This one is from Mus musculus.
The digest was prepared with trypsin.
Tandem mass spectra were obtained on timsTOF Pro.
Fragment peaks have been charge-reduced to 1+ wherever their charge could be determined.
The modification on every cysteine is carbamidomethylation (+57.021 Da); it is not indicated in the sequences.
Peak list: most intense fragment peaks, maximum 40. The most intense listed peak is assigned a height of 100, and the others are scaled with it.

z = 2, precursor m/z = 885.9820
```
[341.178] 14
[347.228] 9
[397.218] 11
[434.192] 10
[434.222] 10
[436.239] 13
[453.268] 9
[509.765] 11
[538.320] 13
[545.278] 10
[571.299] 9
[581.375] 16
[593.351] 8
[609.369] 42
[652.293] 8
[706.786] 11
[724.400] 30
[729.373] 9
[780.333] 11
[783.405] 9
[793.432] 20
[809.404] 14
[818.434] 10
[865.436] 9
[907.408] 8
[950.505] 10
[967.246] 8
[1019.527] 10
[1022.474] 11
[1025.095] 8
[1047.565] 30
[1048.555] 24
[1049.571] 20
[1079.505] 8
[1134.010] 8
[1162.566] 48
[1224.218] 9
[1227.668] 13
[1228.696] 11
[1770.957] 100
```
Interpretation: WPLVIDPSGQAATFLR, 90%
Modifications: none; Formula: C83H127N21O22; Precursor mass error: +1.7 ppm; Source protein: IQ motif and ankyrin repeat domain-containing protein 1 (Iqank1, Q3TYL0); Organism: Mus musculus; Observed mass: 1769.949 Da; Order not fixed by the main ion series: W1-L3, V4-I5, S8-R16
Fragment assignments: {"950.505": "y9", "1047.565": "y10", "1162.566": "y11", "397.218": "b3", "609.369": "b5", "724.400": "b6", "581.375": "a5", "538.320": "int PLVID"}